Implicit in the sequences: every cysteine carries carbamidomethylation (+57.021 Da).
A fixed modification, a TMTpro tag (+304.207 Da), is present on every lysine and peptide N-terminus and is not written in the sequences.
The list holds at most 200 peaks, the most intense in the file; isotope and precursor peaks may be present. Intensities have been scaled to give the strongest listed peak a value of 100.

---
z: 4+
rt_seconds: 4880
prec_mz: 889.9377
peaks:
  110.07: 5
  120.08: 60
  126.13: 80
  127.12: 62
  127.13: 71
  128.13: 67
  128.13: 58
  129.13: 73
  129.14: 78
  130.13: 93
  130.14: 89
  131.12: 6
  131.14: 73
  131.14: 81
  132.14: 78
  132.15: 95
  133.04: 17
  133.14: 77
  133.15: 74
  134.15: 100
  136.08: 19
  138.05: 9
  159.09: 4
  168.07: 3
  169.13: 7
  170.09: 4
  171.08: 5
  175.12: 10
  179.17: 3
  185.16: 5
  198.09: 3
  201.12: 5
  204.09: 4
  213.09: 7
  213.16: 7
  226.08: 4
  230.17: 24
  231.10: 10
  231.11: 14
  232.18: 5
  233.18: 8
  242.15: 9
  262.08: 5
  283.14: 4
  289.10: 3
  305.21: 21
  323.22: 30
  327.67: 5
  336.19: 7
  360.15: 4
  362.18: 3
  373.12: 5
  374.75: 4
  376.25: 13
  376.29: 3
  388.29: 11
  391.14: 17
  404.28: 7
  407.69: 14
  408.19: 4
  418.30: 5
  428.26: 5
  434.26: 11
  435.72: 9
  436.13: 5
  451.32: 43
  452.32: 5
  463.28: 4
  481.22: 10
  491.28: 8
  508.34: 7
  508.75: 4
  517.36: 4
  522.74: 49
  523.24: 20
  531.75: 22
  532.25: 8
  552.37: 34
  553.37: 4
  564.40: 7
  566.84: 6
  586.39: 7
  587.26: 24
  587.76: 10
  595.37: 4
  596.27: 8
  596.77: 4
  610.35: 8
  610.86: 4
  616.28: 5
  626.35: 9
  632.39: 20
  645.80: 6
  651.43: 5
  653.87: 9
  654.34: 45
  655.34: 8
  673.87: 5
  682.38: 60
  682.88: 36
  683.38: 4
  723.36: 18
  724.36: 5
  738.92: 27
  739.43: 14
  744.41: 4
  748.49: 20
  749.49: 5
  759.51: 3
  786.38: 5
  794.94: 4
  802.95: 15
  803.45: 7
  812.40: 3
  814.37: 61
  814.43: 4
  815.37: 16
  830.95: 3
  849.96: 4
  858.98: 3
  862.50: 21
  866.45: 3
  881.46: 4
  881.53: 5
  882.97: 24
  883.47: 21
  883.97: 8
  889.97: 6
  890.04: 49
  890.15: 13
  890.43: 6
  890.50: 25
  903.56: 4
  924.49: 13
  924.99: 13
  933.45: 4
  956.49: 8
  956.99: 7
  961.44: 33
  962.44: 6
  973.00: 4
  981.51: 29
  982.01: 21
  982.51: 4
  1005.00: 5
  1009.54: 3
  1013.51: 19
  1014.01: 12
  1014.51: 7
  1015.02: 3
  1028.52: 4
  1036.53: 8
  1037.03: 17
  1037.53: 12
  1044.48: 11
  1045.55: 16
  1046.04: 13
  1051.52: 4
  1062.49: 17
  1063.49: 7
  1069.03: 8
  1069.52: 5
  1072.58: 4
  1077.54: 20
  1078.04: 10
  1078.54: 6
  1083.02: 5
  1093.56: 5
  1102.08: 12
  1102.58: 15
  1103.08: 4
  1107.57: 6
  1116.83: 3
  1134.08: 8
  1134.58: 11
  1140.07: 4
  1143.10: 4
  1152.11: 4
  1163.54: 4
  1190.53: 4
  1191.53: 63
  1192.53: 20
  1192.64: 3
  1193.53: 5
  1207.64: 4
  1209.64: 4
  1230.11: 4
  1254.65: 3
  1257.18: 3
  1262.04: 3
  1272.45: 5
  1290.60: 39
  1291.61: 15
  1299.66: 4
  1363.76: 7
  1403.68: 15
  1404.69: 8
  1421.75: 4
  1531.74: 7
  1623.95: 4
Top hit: EGYCFTEVLQNM(ox)CQIGSSNRNPVTK - 99%
Modified residues: oxidation on M12 | Formula: C138[13C]14H244N38[15N]4O49S3 | Calculated monoisotopic mass: 3555.7406 Da | Precursor mass error: -5.3 ppm | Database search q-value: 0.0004 | Stretches of unproven order: N19-N21
Peaks accounted for: 451.32 -> y1, 552.37 -> y2, 651.43 -> y3, 748.49 -> y4, 374.75 -> y4++, 566.84 -> y7++, 610.35 -> y8++, 653.87 -> y9++, 1363.76 -> y10, 682.38 -> y10++, 738.92 -> y11++, 802.95 -> y12++, 882.97 -> y13++, 956.49 -> y14++, 1013.51 -> y15++, 1077.54 -> y16++, 1134.08 -> y17++, 434.26 -> b1, 491.28 -> b2, 654.34 -> b3, 814.37 -> b4, 961.44 -> b5, 1062.49 -> b6, 1191.53 -> b7, 1290.60 -> b8, 1403.68 -> b9, 1531.74 -> b10, 673.87 -> y10-NH3++, 924.49 -> y14-CH4SO++, 981.51 -> y15-CH4SO++, 1005.00 -> y15-NH3++, 1069.03 -> y16-NH3++, 1102.08 -> y17-CH4SO++, 1044.48 -> b6-H2O, 463.28 -> a2, 626.35 -> a3, 786.38 -> a4, 933.45 -> a5, 1163.54 -> a7, 185.16 -> int(VL-CO), 201.12 -> int(VT), 213.09 -> int(TE-H2O), 213.16 -> int(VL), 231.10 -> int(TE), 242.15 -> int(LQ), 262.08 -> int(NM(ox)), 289.10 -> int(CQ), 436.13 -> int(M(ox)CQ), 120.08 -> imm F, 133.04 -> imm C(cam), 136.08 -> imm Y, 305.21 -> tag ion, 126.13 -> reporter, 127.12 -> reporter, 127.13 -> reporter, 128.13 -> reporter, 128.13 -> reporter, 129.13 -> reporter, 129.14 -> reporter, 130.13 -> reporter, 130.14 -> reporter, 131.14 -> reporter, 131.14 -> reporter, 132.14 -> reporter, 132.15 -> reporter, 133.14 -> reporter, 133.15 -> reporter, 134.15 -> reporter, 452.32 -> y1 13C, 553.37 -> y2 13C, 610.86 -> y8++ 13C, 655.34 -> b3 13C, 682.88 -> y10++ 13C, 683.38 -> y10++ 13C2, 739.43 -> y11++ 13C, 749.49 -> y4 13C, 803.45 -> y12++ 13C, 815.37 -> b4 13C, 883.47 -> y13++ 13C, 883.97 -> y13++ 13C2, 924.99 -> y14-CH4SO++ 13C, 956.99 -> y14++ 13C, 962.44 -> b5 13C, 982.01 -> y15-CH4SO++ 13C, 982.51 -> y15-CH4SO++ 13C2, 1014.01 -> y15++ 13C, 1014.51 -> y15++ 13C2, 1063.49 -> b6 13C, 1069.52 -> y16-NH3++ 13C, 1078.04 -> y16++ 13C, 1078.54 -> y16++ 13C2, 1102.58 -> y17-CH4SO++ 13C, 1103.08 -> y17-CH4SO++ 13C2, 1134.58 -> y17++ 13C, 1192.53 -> b7 13C, 1193.53 -> b7 13C2, 1291.61 -> b8 13C, 1404.69 -> b9 13C

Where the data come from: Material from Homo sapiens was analysed. Cleaved with trypsin. How were the spectra acquired? On Orbitrap Exploris 480, using HCD.